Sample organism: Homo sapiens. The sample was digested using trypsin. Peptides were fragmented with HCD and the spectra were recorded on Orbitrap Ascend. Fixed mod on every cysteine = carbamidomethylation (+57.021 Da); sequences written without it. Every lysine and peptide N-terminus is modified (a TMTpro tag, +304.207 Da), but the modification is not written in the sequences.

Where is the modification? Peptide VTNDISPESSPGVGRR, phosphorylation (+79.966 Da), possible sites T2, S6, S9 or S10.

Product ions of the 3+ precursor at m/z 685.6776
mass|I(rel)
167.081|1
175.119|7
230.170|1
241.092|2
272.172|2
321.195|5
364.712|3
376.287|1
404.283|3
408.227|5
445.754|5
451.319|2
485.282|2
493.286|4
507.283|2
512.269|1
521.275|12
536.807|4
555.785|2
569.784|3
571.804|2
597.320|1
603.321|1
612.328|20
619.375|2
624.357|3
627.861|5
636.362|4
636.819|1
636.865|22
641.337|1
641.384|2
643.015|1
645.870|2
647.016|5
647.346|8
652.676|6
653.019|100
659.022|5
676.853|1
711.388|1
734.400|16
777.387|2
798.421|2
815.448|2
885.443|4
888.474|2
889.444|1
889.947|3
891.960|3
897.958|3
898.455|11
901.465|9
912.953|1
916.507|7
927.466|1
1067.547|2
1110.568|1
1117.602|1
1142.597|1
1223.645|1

S6 accounts for y8++ at 408.227, y10++ at 521.275 and y8 at 815.448, which S9 cannot do. b3 at 619.375 and b4 at 734.400: consistent with S6, not with T2. y7++ at 364.712, y8++ at 408.227 and y10++ at 521.275 can be matched with the modification on S6, but not with it on S10. The residue carrying it is S6: VTNDIS[Phospho]PESSPGVGRR.

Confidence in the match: secure
Annotation: y1 (175.12); y6++ (321.20); y7++ (364.71); a1 (376.29); b1 (404.28); y8++ (408.23); y10-H2O++ (512.27); y10++ (521.28); y11-H3PO4++ (555.79); y12-H3PO4++ (612.33); b3 (619.38); y6-NH3 (624.36); y6 (641.38); prec-H3PO4+++ (653.02); y7-NH3 (711.39); b4 (734.40); y15-H3PO4++ (777.39); y8-NH3 (798.42); y8 (815.45); b6-H3PO4 (916.51); y9-NH3 (927.47); y11-H3PO4 (1110.57); b8-H3PO4 (1142.60); y12-H3PO4 (1223.65)